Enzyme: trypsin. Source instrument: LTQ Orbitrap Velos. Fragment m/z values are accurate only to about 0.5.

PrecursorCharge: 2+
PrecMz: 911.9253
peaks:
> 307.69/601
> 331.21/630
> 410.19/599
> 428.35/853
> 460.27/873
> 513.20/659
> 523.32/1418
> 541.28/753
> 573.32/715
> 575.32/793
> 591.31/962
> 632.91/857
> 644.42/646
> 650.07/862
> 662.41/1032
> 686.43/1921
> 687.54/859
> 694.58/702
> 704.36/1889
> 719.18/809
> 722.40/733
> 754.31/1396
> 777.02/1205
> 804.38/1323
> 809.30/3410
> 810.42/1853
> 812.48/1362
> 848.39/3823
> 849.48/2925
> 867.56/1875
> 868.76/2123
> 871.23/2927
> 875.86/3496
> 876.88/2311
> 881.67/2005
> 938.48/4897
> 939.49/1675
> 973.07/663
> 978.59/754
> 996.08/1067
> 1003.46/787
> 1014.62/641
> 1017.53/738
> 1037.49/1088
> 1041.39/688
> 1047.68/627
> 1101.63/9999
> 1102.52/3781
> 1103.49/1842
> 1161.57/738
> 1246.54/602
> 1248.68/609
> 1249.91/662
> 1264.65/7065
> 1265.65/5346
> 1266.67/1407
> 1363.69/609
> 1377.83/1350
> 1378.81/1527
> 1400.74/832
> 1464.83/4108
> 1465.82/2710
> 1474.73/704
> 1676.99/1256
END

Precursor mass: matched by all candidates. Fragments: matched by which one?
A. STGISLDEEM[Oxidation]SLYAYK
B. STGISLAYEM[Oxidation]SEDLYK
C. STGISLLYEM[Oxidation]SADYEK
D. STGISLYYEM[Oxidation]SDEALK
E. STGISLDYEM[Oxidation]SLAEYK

Final answer: D, STGISLYYEM[Oxidation]SDEALK. The counts of b and y ions that match are 7 for A, 8 for B, 6 for C, 18 for D and 7 for E.

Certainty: very strong, 99%
Explained peaks: 428.35 [b5-H2O], 460.27 [y4], 541.28 [b6-H2O], 575.32 [y5], 632.91 [y10++], 644.42 [y6-H2O], 662.41 [y6], 694.58 [a7], 704.36 [b7-H2O], 722.40 [b7], 809.30 [y7], 810.42 [y7 iso1], 867.56 [b8-H2O], 868.76 [y15++], 938.48 [y8], 939.49 [y8 iso1], 1014.62 [b9], 1101.63 [y9], 1102.52 [y9 iso1], 1161.57 [b10], 1246.54 [y10-H2O], 1248.68 [b11], 1264.65 [y10], 1265.65 [y10 iso1], 1363.69 [b12], 1377.83 [y11], 1464.83 [y12], 1465.82 [y12 iso1], 1474.73 [b13-H2O], 1676.99 [b15]